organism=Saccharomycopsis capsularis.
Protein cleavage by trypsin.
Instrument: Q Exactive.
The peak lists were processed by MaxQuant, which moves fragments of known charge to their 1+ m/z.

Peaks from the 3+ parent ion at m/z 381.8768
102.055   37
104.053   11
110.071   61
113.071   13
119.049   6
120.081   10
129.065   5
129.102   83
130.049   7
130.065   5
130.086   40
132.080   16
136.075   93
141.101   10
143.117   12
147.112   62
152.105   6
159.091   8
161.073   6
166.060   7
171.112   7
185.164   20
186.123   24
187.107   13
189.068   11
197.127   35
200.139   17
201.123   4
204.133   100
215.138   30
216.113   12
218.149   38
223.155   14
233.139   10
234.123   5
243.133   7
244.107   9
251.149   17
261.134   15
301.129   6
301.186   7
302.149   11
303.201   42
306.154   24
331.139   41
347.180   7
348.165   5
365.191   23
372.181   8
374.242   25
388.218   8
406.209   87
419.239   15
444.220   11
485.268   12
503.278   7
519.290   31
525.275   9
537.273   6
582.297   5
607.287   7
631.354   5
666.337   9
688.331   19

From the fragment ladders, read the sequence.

At charge 3+, a precursor m/z of 381.8768 gives a neutral mass of 1142.609 Da.

y series, C-terminal end first, starting from the mass of water plus a proton (19.018):
y1 147.112: +128.094 = K
y2 204.133: +57.021 = G
y3 303.201: +99.068 = V
y4 374.242: +71.041 = A
y5 503.278: +129.036 = E
y6 666.337: +163.059 = Y
Taking the last y ion from MH+ leaves 477.28 = a gap, not read here

These singly charged ions give only part of the sequence: [gap 477.28]YEAVGK.

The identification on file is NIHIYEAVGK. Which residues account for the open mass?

Gap 477.28 -> NIHI (477.270)
Total: 1142.608 Da calculated, 1142.609 Da from the precursor.

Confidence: high, 99%
Explained peaks:
mz,ion
147.112,y1
204.133,y2
303.201,y3
152.105,y3 2+
374.242,y4
503.278,y5
666.337,y6
365.191,b3
129.102,y1-H2O
130.086,y1-NH3
186.123,y2-H2O
187.107,y2-NH3
485.268,y5-H2O
347.180,b3-H2O
348.165,b3-NH3
200.139,a2
102.055,E immonium
110.071,H immonium
136.075,Y immonium